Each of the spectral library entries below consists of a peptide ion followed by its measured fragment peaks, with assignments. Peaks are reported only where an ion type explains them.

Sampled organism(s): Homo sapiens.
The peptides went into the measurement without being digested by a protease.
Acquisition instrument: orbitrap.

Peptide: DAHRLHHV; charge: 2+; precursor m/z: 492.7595
110.071 100% = Imm-H
112.087 2% = Imm-R-NH3
159.076 6% = a2+
209.103 1% = int. AH
237.135 5% = y2-H2O+
255.145 30% = y2+
275.125 3% = int. HH
306.120 1% = b3-H2O+
324.130 3% = b3+
365.204 3% = int. AHR
365.691 1% = b6++
392.203 1% = y3+
399.727 2% = y6++
434.220 2% = b7++
452.236 1% = a4+
463.204 5% = b4-NH3+
480.231 17% = b4+
544.311 4% = int. HRLH
565.320 5% = a5+
575.306 1% = b5-H2O+
576.289 5% = b5-NH3+
593.315 9% = b5+
644.367 1% = y5-NH3+
661.391 5% = y5+
702.379 45% = a6+
713.347 4% = b6-NH3+
730.374 66% = b6+
798.449 4% = y6+
984.515 7% = parent+
Estimated confidence: 99%

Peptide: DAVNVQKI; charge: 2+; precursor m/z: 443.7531
132.102 10% = y1+
143.118 8% = int. AV-CO
159.076 100% = a2+
171.113 3% = int. AV
186.124 28% = int. VN-CO
187.071 61% = b2+
214.119 48% = int. VN
228.134 12% = int. VQ
243.170 7% = y2-NH3+
257.161 17% = int. QK
258.145 7% = a3+
260.197 43% = y2+
268.130 3% = b3-H2O+
286.140 9% = b3+
313.187 11% = int. VNV
342.177 16% = int. NVQ
356.229 3% = int. VQK
370.245 20% = y3-H2O+
371.228 24% = y3-NH3+
383.157 3% = b4-NH3+
388.255 12% = y3+
400.183 7% = b4+
441.245 3% = int. VNVQ
469.312 3% = y4-H2O+
487.323 12% = y4+
584.339 13% = y5-NH3+
601.366 25% = y5+
700.434 11% = y6+
Estimated confidence: 99%

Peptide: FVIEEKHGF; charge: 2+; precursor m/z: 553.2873
110.071 17% = Imm-H
120.081 100% = Imm-F
166.086 4% = y1+
195.088 9% = int. HG
215.139 6% = int. IE-CO
219.149 67% = a2+
223.108 2% = y2+
240.135 11% = int. EK-H2O
243.134 5% = int. IE
247.144 21% = b2+
258.145 4% = int. EK
266.161 4% = int. KH
360.167 44% = y3+
372.176 2% = int. IEE
430.217 2% = y7++
488.261 6% = y4+
524.246 2% = int. EEKH
599.293 4% = y5-H2O+
617.303 8% = y5+
728.337 9% = y6-H2O+
746.346 18% = y6+
841.417 3% = y7-H2O+
859.431 19% = y7+
Estimated confidence: 99%

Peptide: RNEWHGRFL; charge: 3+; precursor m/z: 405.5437
110.071 89% = Imm-H
112.087 10% = Imm-R-NH3
120.081 36% = Imm-F
132.102 14% = y1+
159.092 93% = Imm-W
195.088 7% = int. HG
214.130 9% = int. GR
254.125 8% = b2-NH3+
271.152 25% = b2+
279.171 10% = y2+
351.188 7% = int. HGR
362.170 8% = b5++
372.199 73% = a3+
383.167 7% = b3-NH3+
400.194 99% = b3+
492.293 100% = y4+
558.278 57% = a4+
586.273 20% = b4+
629.352 87% = y5+
Estimated confidence: 99%

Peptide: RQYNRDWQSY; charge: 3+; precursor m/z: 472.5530
136.076 55% = Imm-Y
159.092 14% = Imm-W
182.081 38% = y1+
269.113 10% = y2+
359.691 6% = b5++
562.274 5% = b4+
816.375 36% = b6-NH3+
833.402 100% = b6+
991.486 13% = a7+
1002.453 9% = b7-NH3+
1019.480 23% = b7+
1119.544 56% = a8+
1130.513 8% = b8-NH3+
1147.538 25% = b8+
1216.561 7% = b9-H2O+
Estimated confidence: 99%